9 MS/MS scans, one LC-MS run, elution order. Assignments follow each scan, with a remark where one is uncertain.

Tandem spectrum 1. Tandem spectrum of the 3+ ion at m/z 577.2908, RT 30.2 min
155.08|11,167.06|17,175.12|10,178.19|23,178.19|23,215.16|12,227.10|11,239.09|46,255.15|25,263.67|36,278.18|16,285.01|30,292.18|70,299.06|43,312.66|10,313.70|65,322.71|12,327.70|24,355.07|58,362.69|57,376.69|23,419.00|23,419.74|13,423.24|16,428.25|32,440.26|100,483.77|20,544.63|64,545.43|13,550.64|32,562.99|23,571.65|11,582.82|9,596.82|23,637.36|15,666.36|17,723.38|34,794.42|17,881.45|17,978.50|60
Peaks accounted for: 175.12 [y1], 440.26 [y4], 666.36 [y6], 723.38 [y7], 794.42 [y8], 881.45 [y9], 978.50 [y10], 312.66 [b3++], 376.69 [b5++], 255.15 [y2-NH3], 263.67 [b3-H3PO4++], 292.18 [b4-H3PO4++], 327.70 [b5-H3PO4++], 419.74 [b7-H3PO4++], 483.77 [b9-H3PO4++], 596.82 [b11-H3PO4++], 544.63 [prec-H3PO4+++], 155.08 [GP internal], 227.10 [PE internal]
Candidate peptides: {"(tmt)-RAS(ph)GAPSAGPEPAPR": 0.99}
Modified residues: a TMT 6/10/11-plex tag on the N-terminus and phosphorylation on S3; Precursor neutral mass: 1728.851 Da

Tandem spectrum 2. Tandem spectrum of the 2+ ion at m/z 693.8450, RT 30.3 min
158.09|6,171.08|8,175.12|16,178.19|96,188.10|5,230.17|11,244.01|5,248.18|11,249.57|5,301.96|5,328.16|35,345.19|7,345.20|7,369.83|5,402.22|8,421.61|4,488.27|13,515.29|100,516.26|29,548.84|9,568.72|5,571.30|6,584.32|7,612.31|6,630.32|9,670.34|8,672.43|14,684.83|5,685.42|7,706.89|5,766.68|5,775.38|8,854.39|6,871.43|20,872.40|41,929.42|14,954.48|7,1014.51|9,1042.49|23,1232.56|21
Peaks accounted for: 175.12 [y1], 345.19 [y3], 515.29 [y5], 630.32 [y6], 871.43 [y9], 345.20 [b1], 402.22 [b2], 516.26 [b3], 670.34 [b5], 872.40 [b7], 929.42 [b8], 1042.49 [b9], 158.09 [y1-NH3], 328.16 [y3-NH3], 612.31 [y6-H2O], 854.39 [b7-H2O], 488.27 [a3], 1014.51 [a9], 684.83 [prec-H2O++], 171.08 [P(ox)G internal], 230.17 [cleaved tag]
Candidate peptides: {"(tmt)-DGNPGSDGLP(ox)GR": 0.75}
Precursor neutral mass: 1385.675 Da

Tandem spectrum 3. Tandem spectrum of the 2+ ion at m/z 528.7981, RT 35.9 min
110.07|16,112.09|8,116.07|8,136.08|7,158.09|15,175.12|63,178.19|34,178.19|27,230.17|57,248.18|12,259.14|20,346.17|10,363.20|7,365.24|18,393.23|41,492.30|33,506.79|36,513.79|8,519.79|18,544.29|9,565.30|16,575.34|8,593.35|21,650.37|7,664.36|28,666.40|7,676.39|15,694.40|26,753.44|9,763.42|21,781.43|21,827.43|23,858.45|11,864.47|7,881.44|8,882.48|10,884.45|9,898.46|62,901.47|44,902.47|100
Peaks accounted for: 175.12 [y1], 363.20 [y3], 565.30 [y5], 664.36 [y6], 393.23 [b1], 492.30 [b2], 593.35 [b3], 694.40 [b4], 781.43 [b5], 882.48 [b6], 158.09 [y1-NH3], 259.14 [y2-NH3], 346.17 [y3-NH3], 575.34 [b3-H2O], 676.39 [b4-H2O], 763.42 [b5-H2O], 864.47 [b6-H2O], 365.24 [a1], 666.40 [a4], 753.44 [a5], 519.79 [prec-H2O++], 112.09 [R-NH3 immonium], 136.08 [Y immonium], 230.17 [cleaved tag]
Candidate peptides: {"(tmt)-YVTTSTR": 0.99}
Modified residues: a TMT 6/10/11-plex tag on the N-terminus; Precursor neutral mass: 1055.582 Da

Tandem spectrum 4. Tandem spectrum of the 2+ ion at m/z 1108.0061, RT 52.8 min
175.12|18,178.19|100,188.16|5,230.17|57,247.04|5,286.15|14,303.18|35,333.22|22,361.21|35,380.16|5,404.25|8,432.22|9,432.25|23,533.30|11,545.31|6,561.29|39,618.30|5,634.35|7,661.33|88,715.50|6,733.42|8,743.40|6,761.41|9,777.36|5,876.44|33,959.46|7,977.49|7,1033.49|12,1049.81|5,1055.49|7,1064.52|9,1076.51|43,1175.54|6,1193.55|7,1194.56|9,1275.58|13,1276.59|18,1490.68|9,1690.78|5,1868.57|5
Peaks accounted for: 175.12 [y1], 303.18 [y2], 432.22 [y3], 661.33 [y6], 361.21 [b1], 432.25 [b2], 561.29 [b3], 761.41 [b5], 876.44 [b6], 977.49 [b7], 1064.52 [b8], 1193.55 [b9], 286.15 [y2-NH3], 1275.58 [y12-CH4SO], 743.40 [b5-H2O], 1175.54 [b9-H2O], 1490.68 [b12-CH4SO], 333.22 [a1], 404.25 [a2], 533.30 [a3], 733.42 [a5], 230.17 [cleaved tag], 1194.56 [b9 isotope], 1276.59 [y12-CH4SO isotope]
Candidate peptides: {"(tmt)-MAETVDTSEM(ox)VN(deam)GATEQR": 0.90}
Modified residues: a TMT 6/10/11-plex tag on the N-terminus, oxidation on M10 and deamidation on N12; Precursor neutral mass: 2213.998 Da

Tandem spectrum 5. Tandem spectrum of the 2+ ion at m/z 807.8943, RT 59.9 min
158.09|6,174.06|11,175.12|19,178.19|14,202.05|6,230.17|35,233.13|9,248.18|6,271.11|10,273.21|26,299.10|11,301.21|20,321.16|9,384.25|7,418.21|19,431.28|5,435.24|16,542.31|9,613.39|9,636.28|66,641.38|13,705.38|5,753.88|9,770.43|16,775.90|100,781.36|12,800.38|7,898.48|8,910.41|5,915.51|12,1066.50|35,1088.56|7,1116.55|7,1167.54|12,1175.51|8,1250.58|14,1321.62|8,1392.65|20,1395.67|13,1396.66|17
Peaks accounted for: 175.12 [y1], 435.24 [y3], 781.36 [y5], 910.41 [y6], 1066.50 [y8], 1167.54 [y9], 301.21 [b1], 705.38 [b5], 158.09 [y1-NH3], 321.16 [y2-NH3], 418.21 [y3-NH3], 636.28 [y4-NH3], 1250.58 [y10-CH4SO], 384.25 [b2-CH4SO], 542.31 [b4-CH4SO], 641.38 [b5-CH4SO], 770.43 [b6-CH4SO], 898.48 [b7-CH4SO], 1116.55 [b8-CH4SO], 273.21 [a1], 775.90 [prec-CH4SO++], 230.17 [cleaved tag]
Candidate peptides: {"(tmt)-AM(ox)TGVEQW(diox)PYR": 0.90}
Modified residues: a TMT 6/10/11-plex tag on the N-terminus, oxidation on M2 and dioxidation on W8; Precursor neutral mass: 1613.774 Da

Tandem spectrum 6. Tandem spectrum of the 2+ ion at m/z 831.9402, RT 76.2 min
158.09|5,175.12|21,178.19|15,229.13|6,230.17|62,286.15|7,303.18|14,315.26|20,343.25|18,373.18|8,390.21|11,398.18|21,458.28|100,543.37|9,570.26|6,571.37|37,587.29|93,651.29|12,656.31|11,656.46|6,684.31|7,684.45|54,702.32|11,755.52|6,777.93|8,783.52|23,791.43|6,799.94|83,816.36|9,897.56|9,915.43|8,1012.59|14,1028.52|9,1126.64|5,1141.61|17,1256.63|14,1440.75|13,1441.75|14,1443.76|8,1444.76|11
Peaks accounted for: 175.12 [y1], 303.18 [y2], 390.21 [y3], 651.29 [y6], 343.25 [b1], 458.28 [b2], 571.37 [b3], 684.45 [b4], 783.52 [b5], 897.56 [b6], 1012.59 [b7], 1126.64 [b9], 158.09 [y1-NH3], 286.15 [y2-NH3], 373.18 [y3-NH3], 587.29 [y6-CH4SO], 702.32 [y7-CH4SO], 816.36 [y8-CH4SO], 915.43 [y9-CH4SO], 1028.52 [y10-CH4SO], 1141.61 [y11-CH4SO], 1256.63 [b10-NH3], 315.26 [a1], 543.37 [a3], 656.46 [a4], 755.52 [a5], 799.94 [prec-CH4SO++], 230.17 [cleaved tag]
Candidate peptides: {"(tmt)-IDILVNN(deam)GGM(ox)SQR": 0.99}
Modified residues: a TMT 6/10/11-plex tag on the N-terminus, deamidation on N7 and oxidation on M10; Precursor neutral mass: 1661.866 Da

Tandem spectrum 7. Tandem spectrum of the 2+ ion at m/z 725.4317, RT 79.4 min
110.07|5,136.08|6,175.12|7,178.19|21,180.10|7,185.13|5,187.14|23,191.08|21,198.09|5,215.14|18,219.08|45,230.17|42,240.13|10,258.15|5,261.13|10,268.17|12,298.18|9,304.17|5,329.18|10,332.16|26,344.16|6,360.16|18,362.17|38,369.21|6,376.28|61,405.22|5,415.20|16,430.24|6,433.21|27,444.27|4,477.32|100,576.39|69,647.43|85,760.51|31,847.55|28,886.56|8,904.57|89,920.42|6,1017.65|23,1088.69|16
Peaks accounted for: 376.28 [y1], 477.32 [y2], 576.39 [y3], 647.43 [y4], 760.51 [y5], 847.55 [y6], 904.57 [y7], 1017.65 [y8], 1088.69 [y9], 215.14 [b2], 362.17 [b3], 433.21 [b4], 886.56 [y7-H2O], 298.18 [b3-CH4SO], 344.16 [b3-H2O], 369.21 [b4-CH4SO], 415.20 [b4-H2O], 187.14 [a2], 405.22 [a4], 185.13 [AL internal], 191.08 [M(ox)A-CO internal], 219.08 [M(ox)A internal], 240.13 [LGS-H2O internal], 258.15 [LGS internal], 261.13 [LM(ox) internal], 329.18 [ALGS internal], 332.16 [LM(ox)A internal], 230.17 [cleaved tag]
Candidate peptides: {"TLM(ox)ALGSLAVTK(tmt)": 0.99}
Modified residues: oxidation on M3 and a TMT 6/10/11-plex tag on K12; Precursor neutral mass: 1448.849 Da

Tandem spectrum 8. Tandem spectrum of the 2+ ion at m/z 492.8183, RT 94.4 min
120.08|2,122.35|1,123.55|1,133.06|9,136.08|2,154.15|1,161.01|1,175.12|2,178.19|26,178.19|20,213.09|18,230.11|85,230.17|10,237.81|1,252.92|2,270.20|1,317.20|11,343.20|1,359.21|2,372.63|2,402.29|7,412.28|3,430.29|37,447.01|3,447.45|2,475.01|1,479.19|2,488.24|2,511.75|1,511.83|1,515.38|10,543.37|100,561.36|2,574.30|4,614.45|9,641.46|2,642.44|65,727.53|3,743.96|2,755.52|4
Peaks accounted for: 133.06 [y1], 230.11 [y2], 343.20 [y3], 317.20 [b1], 430.29 [b2], 543.37 [b3], 642.44 [b4], 755.52 [b5], 213.09 [y2-NH3], 412.28 [b2-H2O], 402.29 [a2], 515.38 [a3], 614.45 [a4], 727.53 [a5], 230.17 [cleaved tag]
Candidate peptides: {"(tmt)-SLLVIPN": 0.99}
Modified residues: a TMT 6/10/11-plex tag on the N-terminus; Precursor neutral mass: 983.622 Da

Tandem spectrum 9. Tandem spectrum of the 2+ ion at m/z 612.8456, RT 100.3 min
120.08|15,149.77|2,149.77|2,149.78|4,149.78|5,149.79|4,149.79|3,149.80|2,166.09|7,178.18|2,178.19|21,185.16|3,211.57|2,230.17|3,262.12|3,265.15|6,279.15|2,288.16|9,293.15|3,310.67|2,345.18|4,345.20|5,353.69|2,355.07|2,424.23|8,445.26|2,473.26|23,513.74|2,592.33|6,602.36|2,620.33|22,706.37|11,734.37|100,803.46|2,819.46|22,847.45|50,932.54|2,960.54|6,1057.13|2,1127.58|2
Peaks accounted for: 166.09 [y1], 265.15 [y2], 345.20 [b1], 473.26 [b2], 620.33 [b3], 734.37 [b4], 847.45 [b5], 960.54 [b6], 445.26 [a2], 592.33 [a3], 706.37 [a4], 819.46 [a5], 932.54 [a6], 262.12 [FN internal], 120.08 [F immonium], 230.17 [cleaved tag]
Candidate peptides: {"(tmt)-DQFNLIVF": 0.99}
Modified residues: a TMT 6/10/11-plex tag on the N-terminus; Precursor neutral mass: 1223.677 Da

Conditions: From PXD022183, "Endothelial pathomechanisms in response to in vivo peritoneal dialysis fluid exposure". Sample: Homo sapiens. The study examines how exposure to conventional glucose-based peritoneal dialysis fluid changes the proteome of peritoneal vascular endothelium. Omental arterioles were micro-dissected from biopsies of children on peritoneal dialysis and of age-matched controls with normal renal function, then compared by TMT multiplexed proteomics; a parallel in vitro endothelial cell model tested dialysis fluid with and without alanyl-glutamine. Enzyme used for proteolysis: trypsin. Peptides were fragmented with HCD and the spectra were recorded on Q Exactive.